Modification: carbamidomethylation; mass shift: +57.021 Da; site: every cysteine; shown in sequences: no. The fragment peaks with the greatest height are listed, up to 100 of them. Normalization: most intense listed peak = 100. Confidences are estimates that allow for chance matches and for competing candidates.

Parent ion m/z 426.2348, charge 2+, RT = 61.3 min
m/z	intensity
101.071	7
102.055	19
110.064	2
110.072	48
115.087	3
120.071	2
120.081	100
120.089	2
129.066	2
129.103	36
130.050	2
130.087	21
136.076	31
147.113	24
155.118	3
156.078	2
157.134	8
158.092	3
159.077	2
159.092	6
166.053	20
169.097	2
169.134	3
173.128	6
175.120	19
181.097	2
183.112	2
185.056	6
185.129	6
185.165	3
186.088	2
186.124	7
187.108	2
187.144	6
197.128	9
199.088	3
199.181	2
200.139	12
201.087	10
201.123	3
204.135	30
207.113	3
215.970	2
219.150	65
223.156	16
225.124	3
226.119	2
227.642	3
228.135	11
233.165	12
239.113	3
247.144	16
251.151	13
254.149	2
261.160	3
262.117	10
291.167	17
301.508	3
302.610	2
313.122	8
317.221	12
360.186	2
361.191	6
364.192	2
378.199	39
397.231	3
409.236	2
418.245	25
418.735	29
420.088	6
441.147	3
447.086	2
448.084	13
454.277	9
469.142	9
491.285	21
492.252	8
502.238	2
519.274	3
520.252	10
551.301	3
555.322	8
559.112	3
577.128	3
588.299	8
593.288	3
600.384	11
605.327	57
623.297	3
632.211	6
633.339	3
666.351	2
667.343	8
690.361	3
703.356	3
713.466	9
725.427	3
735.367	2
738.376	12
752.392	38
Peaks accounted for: 147.113 y1 +K | 204.135 y2 +G | 291.167 y3 +S | 378.199 y4 +S | 491.285 y5 +I | 605.327 y6 +N | 752.392 y7 +F | 247.144 b2 +VF | 361.191 b3 +N | 129.103 y1-H2O | 130.087 y1-NH3 | 186.124 y2-H2O | 187.108 y2-NH3 | 360.186 y4-H2O | 588.299 y6-NH3 | 735.367 y7-NH3 | 219.150 a2 | 173.128 internal-IS-CO | 183.112 internal-IS-H2O | 200.139 internal-NI-CO | 201.123 internal-IS | 228.135 internal-NI | 120.081 imm(F)
Ranking:
  VFNISSGK (confidence 0.99)
Modifications: none
Formula: C38H62N10O12
Calculated monoisotopic mass: 850.4549 Da
Precursor mass error: +0.2 ppm
Matched intensity: 49%
Cleavages seen: 7 of 7
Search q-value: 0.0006
Species: Gallus gallus
Neutral mass: 850.455 Da

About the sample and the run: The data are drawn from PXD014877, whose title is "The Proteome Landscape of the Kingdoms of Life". Sample details: organism: Gallus gallus; fraction: high-pH fraction 7. Protein digestion was performed with trypsin. Fragment spectra were generated by HCD and measured on Q Exactive.